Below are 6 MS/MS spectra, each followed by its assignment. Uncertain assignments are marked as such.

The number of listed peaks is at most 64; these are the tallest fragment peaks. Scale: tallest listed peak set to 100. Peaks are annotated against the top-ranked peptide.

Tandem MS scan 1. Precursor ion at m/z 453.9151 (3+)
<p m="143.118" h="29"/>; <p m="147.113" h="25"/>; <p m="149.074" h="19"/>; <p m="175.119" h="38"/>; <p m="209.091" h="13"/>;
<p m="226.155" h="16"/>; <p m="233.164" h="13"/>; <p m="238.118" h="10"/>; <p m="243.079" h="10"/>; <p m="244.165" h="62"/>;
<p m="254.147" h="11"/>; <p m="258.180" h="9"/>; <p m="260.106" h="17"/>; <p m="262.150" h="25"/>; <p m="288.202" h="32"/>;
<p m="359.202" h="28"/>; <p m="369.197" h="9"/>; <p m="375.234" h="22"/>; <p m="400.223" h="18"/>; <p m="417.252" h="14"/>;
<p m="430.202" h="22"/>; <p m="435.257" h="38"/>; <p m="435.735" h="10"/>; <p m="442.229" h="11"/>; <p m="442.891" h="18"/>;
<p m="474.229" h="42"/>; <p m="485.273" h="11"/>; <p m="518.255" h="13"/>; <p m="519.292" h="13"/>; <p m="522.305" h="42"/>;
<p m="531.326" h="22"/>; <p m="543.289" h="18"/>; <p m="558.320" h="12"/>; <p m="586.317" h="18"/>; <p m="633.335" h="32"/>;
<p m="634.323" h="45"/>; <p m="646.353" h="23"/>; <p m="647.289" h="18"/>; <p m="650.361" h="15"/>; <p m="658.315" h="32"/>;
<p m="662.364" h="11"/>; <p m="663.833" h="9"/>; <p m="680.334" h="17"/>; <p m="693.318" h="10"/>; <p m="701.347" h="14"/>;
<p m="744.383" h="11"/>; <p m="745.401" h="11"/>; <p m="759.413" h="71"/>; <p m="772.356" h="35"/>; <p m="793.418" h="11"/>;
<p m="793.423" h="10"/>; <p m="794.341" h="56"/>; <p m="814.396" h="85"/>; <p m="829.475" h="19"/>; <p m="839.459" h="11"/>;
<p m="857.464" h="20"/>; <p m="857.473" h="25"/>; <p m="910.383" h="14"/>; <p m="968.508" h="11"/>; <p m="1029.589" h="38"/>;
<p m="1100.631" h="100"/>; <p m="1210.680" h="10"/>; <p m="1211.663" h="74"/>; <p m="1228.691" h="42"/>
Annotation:
147.113,y1 +K
244.165,y2 +P
558.320,y6
829.475,y8 +EK[+14.0157]
1029.589,y10 +SI
1100.631,y11 +A
1228.691,y12 +Q
260.106,b2 +MQ
226.155,y2-18
1210.680,y12-18
1211.663,y12-17
243.079,b2-17
Interpretation: MQASIEK[+14.0157]GGSLPK [0.75] or MQASIE[+14.0157]KGGSLPK [0.15]
The doubt is over which residue is modified.
Taxon: Homo sapiens

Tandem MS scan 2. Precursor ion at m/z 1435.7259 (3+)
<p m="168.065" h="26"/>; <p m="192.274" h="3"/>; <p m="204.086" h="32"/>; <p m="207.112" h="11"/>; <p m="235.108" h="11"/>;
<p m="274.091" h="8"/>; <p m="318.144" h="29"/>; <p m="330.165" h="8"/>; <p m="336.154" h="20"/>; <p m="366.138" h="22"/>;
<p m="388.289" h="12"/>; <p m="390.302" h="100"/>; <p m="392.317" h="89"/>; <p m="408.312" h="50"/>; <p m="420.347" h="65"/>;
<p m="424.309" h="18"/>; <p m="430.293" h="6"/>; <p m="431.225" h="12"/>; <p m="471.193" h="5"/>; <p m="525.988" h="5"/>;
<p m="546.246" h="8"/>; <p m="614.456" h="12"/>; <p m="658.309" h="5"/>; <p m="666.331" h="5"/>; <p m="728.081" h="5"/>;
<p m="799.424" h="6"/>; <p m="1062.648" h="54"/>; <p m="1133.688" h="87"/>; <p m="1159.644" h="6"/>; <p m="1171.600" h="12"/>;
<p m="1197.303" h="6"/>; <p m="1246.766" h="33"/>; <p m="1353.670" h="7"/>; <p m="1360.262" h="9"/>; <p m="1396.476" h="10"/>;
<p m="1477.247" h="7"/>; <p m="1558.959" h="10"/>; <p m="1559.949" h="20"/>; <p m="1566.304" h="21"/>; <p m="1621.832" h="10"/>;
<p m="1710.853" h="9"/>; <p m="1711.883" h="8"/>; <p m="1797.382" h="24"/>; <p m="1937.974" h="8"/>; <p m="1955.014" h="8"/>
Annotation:
388.289,y3 +LKK
614.456,y5 +II
1062.648,y9
1133.688,y10 +A
1246.766,y11 +I
1558.959,y14 +AQL
235.108,b2 +SF
336.154,b3 +T
318.144,b3-18
431.225,b4-18
546.246,b5-18
207.112,a2
330.165,int. TLD
1559.949,y14+i
Interpretation: SFTLDFGDYQDGYYSVQTTEGEQIAQLIAGYIDIILKK with an M+2 precursor [0.30] or SFTLDFGDYQDGYYSVQTTEGEQIAQ[+0.9840]LIAGYIDIILKK with an M+1 precursor [0.15] or SFTLDFGDYQDGYYSVQTTEGEQ[+0.9840]IAQLIAGYIDIILKK with an M+1 precursor [0.10]
Either deamidation, or the instrument picked a heavier isotope.

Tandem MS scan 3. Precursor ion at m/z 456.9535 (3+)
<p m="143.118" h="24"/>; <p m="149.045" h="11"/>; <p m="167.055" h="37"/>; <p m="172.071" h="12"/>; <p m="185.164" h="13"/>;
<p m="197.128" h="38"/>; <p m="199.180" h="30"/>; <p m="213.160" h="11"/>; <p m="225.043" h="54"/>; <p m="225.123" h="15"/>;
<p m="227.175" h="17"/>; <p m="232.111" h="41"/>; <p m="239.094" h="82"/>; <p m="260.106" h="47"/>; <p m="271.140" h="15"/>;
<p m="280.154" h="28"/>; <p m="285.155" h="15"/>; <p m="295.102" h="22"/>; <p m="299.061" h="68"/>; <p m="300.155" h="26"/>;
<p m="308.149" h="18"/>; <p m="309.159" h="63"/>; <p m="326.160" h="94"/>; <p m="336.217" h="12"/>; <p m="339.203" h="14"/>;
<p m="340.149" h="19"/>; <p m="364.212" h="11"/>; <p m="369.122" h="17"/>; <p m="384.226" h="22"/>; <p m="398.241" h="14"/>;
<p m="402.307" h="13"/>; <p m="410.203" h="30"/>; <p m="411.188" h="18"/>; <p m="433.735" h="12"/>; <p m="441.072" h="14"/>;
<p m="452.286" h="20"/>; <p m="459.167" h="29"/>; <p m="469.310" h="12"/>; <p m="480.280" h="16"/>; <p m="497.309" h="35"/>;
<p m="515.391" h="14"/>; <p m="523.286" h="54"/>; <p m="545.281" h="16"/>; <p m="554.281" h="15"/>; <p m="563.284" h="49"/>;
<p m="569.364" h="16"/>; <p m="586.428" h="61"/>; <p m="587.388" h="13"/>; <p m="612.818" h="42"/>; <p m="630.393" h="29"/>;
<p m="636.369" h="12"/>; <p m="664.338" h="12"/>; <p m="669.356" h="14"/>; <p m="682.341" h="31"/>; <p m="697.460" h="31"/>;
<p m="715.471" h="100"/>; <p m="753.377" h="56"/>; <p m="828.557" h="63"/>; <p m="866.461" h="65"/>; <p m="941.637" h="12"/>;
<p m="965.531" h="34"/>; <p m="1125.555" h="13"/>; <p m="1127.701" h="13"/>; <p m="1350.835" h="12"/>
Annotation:
402.307,y3 +K[+14.0157]LK
515.391,y4 +L
586.428,y5 +A
715.471,y6 +E
828.557,y7 +L
941.637,y8 +L
1127.701,y10 +DA
697.460,y6-18
225.123,b2-17
340.149,b3-17
410.203,b4-18
411.188,b4-17
523.286,b5-18
636.369,b6-18
300.155,int. LDA
Interpretation: QLDALLEALK[+14.0157]LK [0.60] or QLDALLEALKLK[+14.0157] [0.25]
The doubt is over which residue is modified.
Taxon: Homo sapiens

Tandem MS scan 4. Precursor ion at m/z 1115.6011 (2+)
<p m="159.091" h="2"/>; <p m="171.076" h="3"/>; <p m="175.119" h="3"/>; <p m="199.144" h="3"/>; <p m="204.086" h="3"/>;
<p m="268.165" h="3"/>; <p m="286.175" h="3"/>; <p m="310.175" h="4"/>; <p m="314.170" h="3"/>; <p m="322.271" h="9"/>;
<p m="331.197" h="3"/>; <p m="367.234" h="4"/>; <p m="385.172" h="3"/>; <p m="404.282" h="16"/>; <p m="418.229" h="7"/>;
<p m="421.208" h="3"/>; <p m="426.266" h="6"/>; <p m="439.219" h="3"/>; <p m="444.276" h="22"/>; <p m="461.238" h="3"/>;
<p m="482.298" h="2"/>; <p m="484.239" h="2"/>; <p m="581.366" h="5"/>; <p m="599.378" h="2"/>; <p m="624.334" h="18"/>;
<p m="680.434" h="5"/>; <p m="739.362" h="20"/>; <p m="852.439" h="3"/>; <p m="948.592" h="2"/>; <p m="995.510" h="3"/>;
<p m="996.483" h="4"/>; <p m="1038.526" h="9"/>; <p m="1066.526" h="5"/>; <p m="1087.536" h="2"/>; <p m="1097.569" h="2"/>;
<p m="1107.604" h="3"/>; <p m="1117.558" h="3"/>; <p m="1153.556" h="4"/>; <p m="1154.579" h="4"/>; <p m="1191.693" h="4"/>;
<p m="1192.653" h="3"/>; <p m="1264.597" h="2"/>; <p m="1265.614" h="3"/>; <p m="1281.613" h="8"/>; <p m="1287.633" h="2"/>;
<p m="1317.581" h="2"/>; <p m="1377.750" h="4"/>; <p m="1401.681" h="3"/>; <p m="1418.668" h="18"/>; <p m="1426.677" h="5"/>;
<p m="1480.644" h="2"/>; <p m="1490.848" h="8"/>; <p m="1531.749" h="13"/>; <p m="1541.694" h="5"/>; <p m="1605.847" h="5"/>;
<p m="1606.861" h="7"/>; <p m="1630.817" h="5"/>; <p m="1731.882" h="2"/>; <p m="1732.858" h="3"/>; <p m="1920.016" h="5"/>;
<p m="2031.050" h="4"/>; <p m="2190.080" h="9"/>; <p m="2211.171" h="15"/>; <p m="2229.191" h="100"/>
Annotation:
310.175,y2 +YK
439.219,y3 +E
624.334,y5 +GK
1732.858,y14
199.144,b2 +VV
286.175,b3 +S
599.378,b6 +VLT
1606.861,b14
421.208,y3-18
268.165,b3-18
367.234,b4-18
581.366,b6-18
680.434,b7-18
159.091,immonium W
Interpretation: VVSVLTVVHQDW[+15.9949]LNGKEYK [0.25] or VVSVLTVVH[+15.9949]QDWLNGKEYK [0.15]
The doubt is over which residue is modified.

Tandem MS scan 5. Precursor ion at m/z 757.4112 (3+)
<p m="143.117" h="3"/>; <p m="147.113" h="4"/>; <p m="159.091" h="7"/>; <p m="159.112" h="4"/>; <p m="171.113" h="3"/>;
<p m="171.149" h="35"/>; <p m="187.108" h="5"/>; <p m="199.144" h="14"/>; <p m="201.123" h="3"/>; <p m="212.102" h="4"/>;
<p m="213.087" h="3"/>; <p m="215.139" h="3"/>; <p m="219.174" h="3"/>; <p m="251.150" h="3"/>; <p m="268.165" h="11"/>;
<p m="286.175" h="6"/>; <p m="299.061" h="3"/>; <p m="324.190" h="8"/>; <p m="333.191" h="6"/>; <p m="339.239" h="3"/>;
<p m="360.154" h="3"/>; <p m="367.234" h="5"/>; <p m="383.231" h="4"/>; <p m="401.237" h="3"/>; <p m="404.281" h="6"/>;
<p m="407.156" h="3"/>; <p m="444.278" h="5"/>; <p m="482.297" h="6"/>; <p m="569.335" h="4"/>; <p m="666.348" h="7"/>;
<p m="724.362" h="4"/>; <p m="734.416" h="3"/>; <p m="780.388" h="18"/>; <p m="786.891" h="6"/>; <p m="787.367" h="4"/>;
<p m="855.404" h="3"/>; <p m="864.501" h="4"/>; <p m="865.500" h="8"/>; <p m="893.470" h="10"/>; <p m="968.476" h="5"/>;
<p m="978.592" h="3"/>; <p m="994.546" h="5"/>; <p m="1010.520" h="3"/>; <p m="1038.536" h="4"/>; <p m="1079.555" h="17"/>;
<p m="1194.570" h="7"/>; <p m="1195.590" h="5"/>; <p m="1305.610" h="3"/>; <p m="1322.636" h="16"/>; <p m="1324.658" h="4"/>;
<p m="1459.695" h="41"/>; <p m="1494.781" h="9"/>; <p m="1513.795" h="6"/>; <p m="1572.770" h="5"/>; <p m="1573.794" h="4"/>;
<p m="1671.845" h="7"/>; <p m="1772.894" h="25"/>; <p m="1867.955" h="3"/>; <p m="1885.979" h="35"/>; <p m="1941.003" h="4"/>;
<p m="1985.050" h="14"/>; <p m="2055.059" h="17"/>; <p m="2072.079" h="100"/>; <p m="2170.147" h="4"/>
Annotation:
147.113,y1 +K
666.348,y5
780.388,y6 +N
893.470,y7 +L
1079.555,y8 +W
1194.570,y9 +D
1322.636,y10 +Q
1459.695,y11 +H
1572.770,y12 +L
786.891,y12(2+)
1671.845,y13 +V
1772.894,y14 +T
1885.979,y15 +L
1985.050,y16 +V
2072.079,y17 +S
199.144,b2 +VV
286.175,b3 +S
1305.610,y10-17
1867.955,y15-18
2055.059,y17-17
268.165,b3-18
367.234,b4-18
171.149,a2
159.112,int. VS-28
187.108,int. VS
201.123,int. TV
215.139,int. LT
251.150,int. LH
401.237,int. SVLT
143.117,immonium K(ac)
159.091,immonium W
Interpretation: VVSVLTVLHQDWLNGK[+42.0106]EYK [0.85]
PTMs: acetylation on K16
Bonds covered: 14 of 18

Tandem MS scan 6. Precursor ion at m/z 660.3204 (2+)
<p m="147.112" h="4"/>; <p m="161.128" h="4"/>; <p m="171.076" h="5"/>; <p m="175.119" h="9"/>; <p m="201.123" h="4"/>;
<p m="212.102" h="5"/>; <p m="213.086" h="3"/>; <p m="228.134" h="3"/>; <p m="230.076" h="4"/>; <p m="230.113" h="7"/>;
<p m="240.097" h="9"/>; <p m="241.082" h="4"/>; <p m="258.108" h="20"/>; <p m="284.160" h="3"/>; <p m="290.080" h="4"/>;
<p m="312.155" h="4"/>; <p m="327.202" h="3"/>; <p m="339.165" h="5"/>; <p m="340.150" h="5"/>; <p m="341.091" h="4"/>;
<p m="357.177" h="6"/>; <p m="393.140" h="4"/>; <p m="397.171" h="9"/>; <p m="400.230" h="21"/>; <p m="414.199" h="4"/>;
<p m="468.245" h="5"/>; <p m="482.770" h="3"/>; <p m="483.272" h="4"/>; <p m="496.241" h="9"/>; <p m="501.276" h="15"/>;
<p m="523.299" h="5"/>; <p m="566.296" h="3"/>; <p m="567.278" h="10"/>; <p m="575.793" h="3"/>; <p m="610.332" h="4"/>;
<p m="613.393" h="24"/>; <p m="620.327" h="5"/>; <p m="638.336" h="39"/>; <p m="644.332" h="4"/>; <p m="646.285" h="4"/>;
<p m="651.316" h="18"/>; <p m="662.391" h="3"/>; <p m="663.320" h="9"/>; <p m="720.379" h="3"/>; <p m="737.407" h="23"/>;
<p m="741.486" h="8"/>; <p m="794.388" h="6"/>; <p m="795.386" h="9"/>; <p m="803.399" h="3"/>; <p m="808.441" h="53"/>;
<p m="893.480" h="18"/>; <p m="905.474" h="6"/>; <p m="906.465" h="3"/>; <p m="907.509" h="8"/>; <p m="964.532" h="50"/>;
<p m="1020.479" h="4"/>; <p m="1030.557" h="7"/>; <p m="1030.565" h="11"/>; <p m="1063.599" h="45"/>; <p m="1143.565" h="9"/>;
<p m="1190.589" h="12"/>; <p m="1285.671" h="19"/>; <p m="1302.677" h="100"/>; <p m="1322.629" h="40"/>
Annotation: none made
Interpretation: no peptide assigned

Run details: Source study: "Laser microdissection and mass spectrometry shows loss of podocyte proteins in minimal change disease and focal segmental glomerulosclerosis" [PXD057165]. Species: Homo sapiens. The sample: material: kidney glomeruli (laser-microdissected, FFPE biopsy); clinical group: membranous nephropathy. The digest was prepared with trypsin. The mass spectrometer was Q Exactive.